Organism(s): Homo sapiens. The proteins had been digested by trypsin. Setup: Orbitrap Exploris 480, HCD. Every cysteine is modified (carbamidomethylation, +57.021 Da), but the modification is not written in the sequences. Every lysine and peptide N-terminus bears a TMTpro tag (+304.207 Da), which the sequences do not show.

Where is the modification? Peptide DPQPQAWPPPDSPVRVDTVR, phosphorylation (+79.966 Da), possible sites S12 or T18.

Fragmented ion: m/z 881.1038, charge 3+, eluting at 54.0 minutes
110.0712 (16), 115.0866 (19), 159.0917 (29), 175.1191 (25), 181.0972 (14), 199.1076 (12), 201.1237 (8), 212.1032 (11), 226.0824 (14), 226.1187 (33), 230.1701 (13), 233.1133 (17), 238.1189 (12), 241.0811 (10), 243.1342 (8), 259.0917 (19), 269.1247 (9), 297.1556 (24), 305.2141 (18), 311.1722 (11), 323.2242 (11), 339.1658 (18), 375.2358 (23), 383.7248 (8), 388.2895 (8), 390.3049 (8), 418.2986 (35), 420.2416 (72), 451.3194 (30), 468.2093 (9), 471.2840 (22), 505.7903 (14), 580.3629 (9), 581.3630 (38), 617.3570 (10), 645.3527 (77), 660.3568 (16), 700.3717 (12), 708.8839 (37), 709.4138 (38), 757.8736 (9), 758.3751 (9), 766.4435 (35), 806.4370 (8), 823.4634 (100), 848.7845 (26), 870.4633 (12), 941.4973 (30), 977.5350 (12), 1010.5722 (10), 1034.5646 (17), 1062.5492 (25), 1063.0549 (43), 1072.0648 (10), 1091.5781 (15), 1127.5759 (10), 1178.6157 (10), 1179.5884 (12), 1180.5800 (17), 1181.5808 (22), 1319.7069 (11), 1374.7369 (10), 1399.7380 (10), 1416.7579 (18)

The ion evidence from y3 at 375.2358 and y8 2+ at 471.2840 matches a modified S12 and not a modification on T18. The peptide is DPQPQAWPPPDS[Phospho]PVRVDTVR, with the modification on S12.

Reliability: secure
Fragment assignments: y1 (175.12), y3 (375.24), y8 2+ (471.28), y13 2+ (757.87), b1 (420.24), b3 (645.35), b5 (870.46), b6 (941.50), b7 (1127.58), y9-H3PO4 (1010.57), y9-H3PO4 2+ (505.79), y12-H3PO4 (1319.71), y12-H3PO4 2+ (660.36), y13-H3PO4 (1416.76), y13-H3PO4 2+ (708.88), y19-H3PO4 2+ (1062.55), a3 (617.36), int. PQA (297.16), immonium W (159.09), tag ion (305.21), y13 2+ M+1 (758.38), y19-H3PO4 2+ M+1 (1063.05)